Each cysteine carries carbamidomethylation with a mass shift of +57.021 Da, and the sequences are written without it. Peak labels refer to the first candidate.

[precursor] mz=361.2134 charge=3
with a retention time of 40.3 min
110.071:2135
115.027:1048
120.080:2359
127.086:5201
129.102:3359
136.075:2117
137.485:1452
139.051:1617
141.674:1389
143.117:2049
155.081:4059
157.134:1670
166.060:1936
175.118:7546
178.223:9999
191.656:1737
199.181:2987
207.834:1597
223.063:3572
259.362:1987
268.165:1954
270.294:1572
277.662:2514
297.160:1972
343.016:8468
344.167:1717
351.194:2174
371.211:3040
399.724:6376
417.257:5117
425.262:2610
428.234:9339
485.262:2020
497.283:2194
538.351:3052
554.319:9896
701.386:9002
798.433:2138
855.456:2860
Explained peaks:
m/z 175.12: y1
m/z 417.26: y2
m/z 554.32: y3
m/z 277.66: y3^2+
m/z 701.39: y4
m/z 351.19: y4^2+
m/z 798.43: y5
m/z 399.72: y5^2+
m/z 855.46: y6
m/z 428.23: y6^2+
m/z 199.18: a2
m/z 127.09: int(GP-CO)
m/z 155.08: int(GP)
m/z 268.17: int(LGP)
m/z 110.07: imm. H
m/z 120.08: imm. F
Peptide: ILGPFHK(+114.04)R
Assignment confidence: almost certain
Not ruled out: n/a
Molecular formula: C50H80N16O11
Monoisotopic mass: 1080.6192 Da
Cleavages seen: 6 of 7
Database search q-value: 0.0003
Protein: Structural maintenance of chromosomes protein 4 (SMC4, Q9NTJ3)
Residues: 100-107
Protein's organism: Homo sapiens
Measured neutral mass: 1080.618 Da
Order taken from the database: none

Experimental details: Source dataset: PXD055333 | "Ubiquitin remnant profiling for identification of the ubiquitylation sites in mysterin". The sample derives from Homo sapiens. Sample conditions: strain: HEK293T; material: cells; extract: K-ε-GG ubiquitin remnant peptide enrichment. The sample was digested using trypsin. The instrument in this experiment was Orbitrap Fusion Lumos; ions were fragmented by HCD.